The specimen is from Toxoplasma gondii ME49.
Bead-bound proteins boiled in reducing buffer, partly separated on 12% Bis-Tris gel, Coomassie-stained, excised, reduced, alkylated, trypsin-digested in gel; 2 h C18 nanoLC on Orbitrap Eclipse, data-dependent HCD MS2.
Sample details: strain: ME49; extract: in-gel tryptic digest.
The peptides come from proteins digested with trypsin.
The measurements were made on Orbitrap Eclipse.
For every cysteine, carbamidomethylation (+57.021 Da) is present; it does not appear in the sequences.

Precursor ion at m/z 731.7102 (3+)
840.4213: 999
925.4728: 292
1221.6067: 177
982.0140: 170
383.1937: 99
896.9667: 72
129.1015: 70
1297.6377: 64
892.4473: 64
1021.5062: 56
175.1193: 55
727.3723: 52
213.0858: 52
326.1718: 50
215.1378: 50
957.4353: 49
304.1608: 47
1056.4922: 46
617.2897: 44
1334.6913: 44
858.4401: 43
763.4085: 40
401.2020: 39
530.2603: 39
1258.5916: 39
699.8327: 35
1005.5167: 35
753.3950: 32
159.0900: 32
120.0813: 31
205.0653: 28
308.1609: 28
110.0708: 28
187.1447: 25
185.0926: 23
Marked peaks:
* 840.4213 = y15^2+
* 925.4728 = y17^2+
* 982.0140 = y18^2+
* 383.1937 = b4-H2O
* 896.9667 = y16^2+
* 1297.6377 = y12
* 175.1193 = y1
* 727.3723 = y13^2+
* 213.0858 = b2-H2O
* 326.1718 = b3-H2O
* 215.1378 = TL internal
* 304.1608 = y2
* 617.2897 = y5
* 858.4401 = y7
* 401.2020 = b4
* 530.2603 = y4
* 187.1447 = TL-CO internal
* 185.0926 = SP internal
Candidates:
  ETLGLPERPGVGEQLSPEER	0.99
Monoisotopic mass: 2192.1073 Da
Precursor mass error: +0.7 ppm
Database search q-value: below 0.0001
Protein: Transmembrane protein (TGME49_262980, A0A125YGR6)
Protein positions: 224-243
Organism: Toxoplasma gondii
Order not fixed by the main ion series: E1-T2, P6-E7, P9-E13, Q14-L15, P17-E18